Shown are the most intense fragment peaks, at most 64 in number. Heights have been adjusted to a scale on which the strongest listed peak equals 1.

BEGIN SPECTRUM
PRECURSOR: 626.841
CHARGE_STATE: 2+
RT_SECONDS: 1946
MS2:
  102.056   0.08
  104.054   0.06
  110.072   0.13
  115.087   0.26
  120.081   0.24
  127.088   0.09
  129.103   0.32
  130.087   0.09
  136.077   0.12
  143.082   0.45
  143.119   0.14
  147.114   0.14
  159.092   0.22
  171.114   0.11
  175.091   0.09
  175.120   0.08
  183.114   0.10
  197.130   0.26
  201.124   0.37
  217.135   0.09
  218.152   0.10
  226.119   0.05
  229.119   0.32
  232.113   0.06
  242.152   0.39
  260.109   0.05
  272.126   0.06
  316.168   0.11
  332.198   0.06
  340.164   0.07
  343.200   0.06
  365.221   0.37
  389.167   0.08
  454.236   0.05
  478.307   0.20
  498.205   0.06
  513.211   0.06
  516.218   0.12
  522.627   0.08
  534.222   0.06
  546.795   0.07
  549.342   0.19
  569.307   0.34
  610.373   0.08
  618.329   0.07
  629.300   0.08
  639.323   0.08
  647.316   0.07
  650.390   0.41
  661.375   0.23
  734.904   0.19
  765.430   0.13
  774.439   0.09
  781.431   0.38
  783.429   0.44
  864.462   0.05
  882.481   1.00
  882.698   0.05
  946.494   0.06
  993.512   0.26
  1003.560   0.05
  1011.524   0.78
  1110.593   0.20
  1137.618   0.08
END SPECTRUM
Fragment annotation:
m/z 147.114: y1+ +K
m/z 218.152: y2+ +A
m/z 365.221: y3+ +F
m/z 478.307: y4+ +I
m/z 549.342: y5+ +A
m/z 650.390: y6+ +T
m/z 781.431: y7+ +M
m/z 882.481: y8+ +T
m/z 1011.524: y9+ +E
m/z 1110.593: y10+ +V
m/z 143.082: b2+ +AA
m/z 242.152: b3+ +V
m/z 129.103: y1-H2O+
m/z 130.087: y1-NH3+
m/z 201.124: y2-NH3+
m/z 864.462: y8-H2O+
m/z 993.512: y9-H2O+
m/z 546.795: y10-H2O++
m/z 454.236: b5-H2O+
m/z 115.087: a2+
m/z 618.329: precursor-NH3++
m/z 143.119: int AV-CO
m/z 171.114: int AV
m/z 229.119: int VE
m/z 332.198: int AIF
m/z 102.056: Imm-E
m/z 104.054: Imm-M
m/z 120.081: Imm-F
Top hit: AAVETMTAIFAK [0.99]
Mods: none
Formula: C56H93N13O17S
Matched intensity: 64%
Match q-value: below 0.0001
Measured neutral mass: 1251.667 Da
Stretches of unproven order: none

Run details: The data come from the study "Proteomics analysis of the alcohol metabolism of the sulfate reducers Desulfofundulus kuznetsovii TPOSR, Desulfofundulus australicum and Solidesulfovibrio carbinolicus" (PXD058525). Experimental condition: material: cells; genotype: wild type; treatment: electron donor: methanol; dose: 20 mM; medium: sulfate basal medium with cobalt and vitamin B12; time: mid-exponential phase. The enzyme used for digestion was trypsin. Which instrument and fragmentation? Orbitrap Exploris 480 and HCD.